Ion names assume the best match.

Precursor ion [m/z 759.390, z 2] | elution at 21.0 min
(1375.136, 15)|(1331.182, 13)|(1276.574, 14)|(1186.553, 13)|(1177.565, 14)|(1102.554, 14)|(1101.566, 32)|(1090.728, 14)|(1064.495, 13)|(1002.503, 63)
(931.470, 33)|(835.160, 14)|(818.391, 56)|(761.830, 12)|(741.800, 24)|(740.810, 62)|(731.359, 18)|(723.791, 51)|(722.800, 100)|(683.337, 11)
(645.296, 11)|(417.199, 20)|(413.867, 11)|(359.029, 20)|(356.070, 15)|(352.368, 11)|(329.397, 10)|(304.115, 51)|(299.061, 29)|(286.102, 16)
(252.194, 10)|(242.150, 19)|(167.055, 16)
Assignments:
b(3)-H2O 286.10
b(3) 304.12
b(4) 417.20
y(7) 731.36
y(8) 818.39
y(9) 931.47
y(10) 1002.50
y(11) 1101.57
Proposed sequence: TSDLVALSGGHTFGR, probability 0.90
Formula: C65H104N20O22
Matched intensity: 35%
Backbone bonds with an ion: 6 of 14
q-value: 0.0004
From protein: Peroxidase 22 (PER22, P24102)
Precursor neutral mass: 1516.765 Da
Residues whose order the peaks leave open: T1-D3, G9-R15

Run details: Conditions of this sample: organism: Arabidopsis thaliana; strain: Columbia; material: native 2D gel piece of submerged culture medium; genotype: wild type; medium: B5 liquid medium with 1% sucrose; extract: in-gel Lys-C/trypsin digest. The protein sample was treated with trypsin for digestion. Which instrument and fragmentation? Q Exactive and HCD.